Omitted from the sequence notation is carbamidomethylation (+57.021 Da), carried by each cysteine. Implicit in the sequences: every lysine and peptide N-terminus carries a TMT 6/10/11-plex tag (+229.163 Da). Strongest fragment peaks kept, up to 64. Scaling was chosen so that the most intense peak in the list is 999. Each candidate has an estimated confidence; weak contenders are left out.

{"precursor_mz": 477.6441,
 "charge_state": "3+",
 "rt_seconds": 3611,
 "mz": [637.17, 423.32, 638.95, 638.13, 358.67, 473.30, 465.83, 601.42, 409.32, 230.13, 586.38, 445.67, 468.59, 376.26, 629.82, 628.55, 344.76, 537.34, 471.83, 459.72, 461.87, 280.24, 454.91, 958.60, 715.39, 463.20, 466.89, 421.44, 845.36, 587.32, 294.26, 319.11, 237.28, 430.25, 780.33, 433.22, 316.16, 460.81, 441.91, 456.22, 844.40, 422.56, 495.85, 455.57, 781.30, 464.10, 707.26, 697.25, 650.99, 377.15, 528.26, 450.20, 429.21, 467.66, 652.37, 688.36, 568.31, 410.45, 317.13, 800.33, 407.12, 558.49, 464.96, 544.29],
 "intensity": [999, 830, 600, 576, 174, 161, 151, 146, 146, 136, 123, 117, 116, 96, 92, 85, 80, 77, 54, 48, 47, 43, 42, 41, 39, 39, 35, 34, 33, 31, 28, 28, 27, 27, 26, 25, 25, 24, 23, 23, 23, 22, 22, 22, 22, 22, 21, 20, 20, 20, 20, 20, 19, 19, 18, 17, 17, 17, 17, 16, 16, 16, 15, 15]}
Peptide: SRIERALK (95%)
Formula: C57[13C]8H117N17[15N]2O16
Error: -2.1 ppm
Cleavages seen: 4 of 7
Species: Mus musculus
Neutral mass: 1429.910 Da
What each peak is:
y(1) 376.26
y(5)²⁺ 423.32
y(6) 958.60
b(2) 473.30
b(2)²⁺ 237.28
b(3) 586.38
b(4) 715.39
b(2)-NH3 456.22
y(4)²⁺ or b(4)²⁺ 358.67
y(1)+i 377.15
b(3)+i 587.32

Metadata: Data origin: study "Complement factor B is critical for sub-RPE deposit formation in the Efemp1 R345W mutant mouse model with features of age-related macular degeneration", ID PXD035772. The sample material stems from Mus musculus. Digested with trypsin. Acquired on Orbitrap Fusion Lumos with CID. Fragment masses are of low resolution, good to about 0.5 m/z.